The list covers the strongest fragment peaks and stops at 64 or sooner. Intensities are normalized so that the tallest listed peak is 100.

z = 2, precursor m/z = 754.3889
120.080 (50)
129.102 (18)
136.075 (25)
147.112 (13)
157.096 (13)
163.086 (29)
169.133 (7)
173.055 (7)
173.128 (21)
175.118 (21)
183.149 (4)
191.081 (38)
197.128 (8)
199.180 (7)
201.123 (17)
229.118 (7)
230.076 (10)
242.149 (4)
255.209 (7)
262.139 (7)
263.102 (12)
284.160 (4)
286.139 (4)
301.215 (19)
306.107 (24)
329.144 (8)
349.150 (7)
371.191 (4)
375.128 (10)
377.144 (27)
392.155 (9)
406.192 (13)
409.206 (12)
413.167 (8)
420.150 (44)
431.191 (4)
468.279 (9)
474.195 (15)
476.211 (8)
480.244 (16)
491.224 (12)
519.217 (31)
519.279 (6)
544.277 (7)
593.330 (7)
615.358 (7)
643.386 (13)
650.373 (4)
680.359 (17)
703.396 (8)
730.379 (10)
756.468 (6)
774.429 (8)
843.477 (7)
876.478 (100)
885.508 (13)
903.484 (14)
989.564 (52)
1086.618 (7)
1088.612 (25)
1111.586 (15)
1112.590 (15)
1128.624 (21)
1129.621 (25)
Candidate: (carb)-FDNVLPVSLAFDK, near certain
Mods: carbamylation on the N-terminus
Monoisotopic mass: 1506.7718 Da
Precursor error: -5.7 ppm
Share of listed intensity explained: 58%
Bond coverage: 11 of 12
Source protein: Ubiquitin-like modifier-activating enzyme ATG7 (ATG7, O95352)
Protein positions: 633-645
Measured neutral mass: 1506.763 Da
Residues the ladder does not order: P6-V7
What each peak is:
147.112,y(1) +K
262.139,y(2) +D
409.206,y(3) +F
480.244,y(4) +A
593.330,y(5) +L
680.359,y(6) +S
876.478,y(8) +PV
989.564,y(9) +L
191.081,b(1) +(carb)-F
306.107,b(2) +D
420.150,b(3) +N
519.217,b(4) +V
129.102,y(1)-H2O
163.086,a(1)
392.155,a(3)
491.224,a(4)
169.133,int PV-CO
173.128,int SL-CO
197.128,int PV
201.123,int SL
230.076,int DN
263.102,int FD
284.160,int PVS
329.144,int DNV
468.279,int PVSLA
120.080,Imm-F

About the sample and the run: Species sampled: Homo sapiens. Experimental condition: run type: fraction series; strain: HEK293; material: cells; dose: 1 mg peptide; fraction: 01. enzyme=trypsin. Fragmented by HCD.